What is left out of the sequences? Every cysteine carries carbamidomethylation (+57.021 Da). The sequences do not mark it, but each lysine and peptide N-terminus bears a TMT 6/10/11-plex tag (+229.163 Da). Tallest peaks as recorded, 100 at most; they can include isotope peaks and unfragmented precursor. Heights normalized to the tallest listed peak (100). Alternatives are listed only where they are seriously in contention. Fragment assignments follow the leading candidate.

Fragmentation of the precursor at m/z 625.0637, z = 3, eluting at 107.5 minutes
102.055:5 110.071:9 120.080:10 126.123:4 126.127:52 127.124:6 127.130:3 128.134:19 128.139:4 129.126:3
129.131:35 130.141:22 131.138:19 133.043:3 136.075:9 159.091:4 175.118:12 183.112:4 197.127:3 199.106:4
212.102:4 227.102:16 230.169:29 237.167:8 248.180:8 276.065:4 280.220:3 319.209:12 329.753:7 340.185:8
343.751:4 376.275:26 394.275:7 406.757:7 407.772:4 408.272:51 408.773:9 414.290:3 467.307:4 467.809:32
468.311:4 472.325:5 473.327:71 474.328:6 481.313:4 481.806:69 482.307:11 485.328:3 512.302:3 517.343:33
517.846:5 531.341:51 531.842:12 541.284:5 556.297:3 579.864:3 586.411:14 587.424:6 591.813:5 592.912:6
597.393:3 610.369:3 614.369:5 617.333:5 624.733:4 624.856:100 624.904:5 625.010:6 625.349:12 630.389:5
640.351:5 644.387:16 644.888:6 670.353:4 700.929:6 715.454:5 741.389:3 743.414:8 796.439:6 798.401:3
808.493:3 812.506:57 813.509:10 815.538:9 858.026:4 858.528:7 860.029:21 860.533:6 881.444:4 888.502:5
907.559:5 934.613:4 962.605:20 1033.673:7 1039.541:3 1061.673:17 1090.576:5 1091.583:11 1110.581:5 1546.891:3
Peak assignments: 376.275 = y1 +K | 473.327 = y2 +P | 237.167 = y2^2 | 586.411 = y3 +L | 715.454 = y4 +E | 812.506 = y5 +P | 406.757 = y5^2 | 587.424 = b1 +K | 343.751 = b2^2 +V | 815.538 = b3 +E | 408.272 = b3^2 | 962.605 = b4 +F | 481.806 = b4^2 | 1061.673 = b5 +V | 531.341 = b5^2 | 579.864 = b6^2 +P | 644.387 = b7^2 +E | 700.929 = b8^2 +L | 934.613 = a4 | 1033.673 = a5 | 197.127 = internal VP | 199.106 = internal PE-CO | 227.102 = internal PE | 340.185 = internal PEL | 102.055 = imm. E | 120.080 = imm. F | 230.169 = cleaved tag | 126.123 = tag reporter | 126.127 = tag reporter | 127.124 = tag reporter | 127.130 = tag reporter | 128.134 = tag reporter | 128.139 = tag reporter | 129.126 = tag reporter | 129.131 = tag reporter | 130.141 = tag reporter | 131.138 = tag reporter | 408.773 = b3^2 iso1 | 474.328 = y2 iso1 | 482.307 = b4^2 iso1 | 531.842 = b5^2 iso1 | 644.888 = b7^2 iso1 | 813.509 = y5 iso1
Plausible peptides:
1. KVEFVPELPK, 99%
PTMs: only the fixed ones
Elemental formula: C81[13C]12H152N15[15N]3O21
Monoisotopic mass: 1872.1693 Da
Precursor error: -0.0 ppm
Intensity explained: 62%
Measured neutral mass: 1872.169 Da

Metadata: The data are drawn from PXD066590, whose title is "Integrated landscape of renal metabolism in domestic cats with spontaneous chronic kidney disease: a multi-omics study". The origin of the sample is Felis catus. Sample conditions: material: kidney cortex. The digestion used trypsin. Instrument | Orbitrap Fusion Lumos.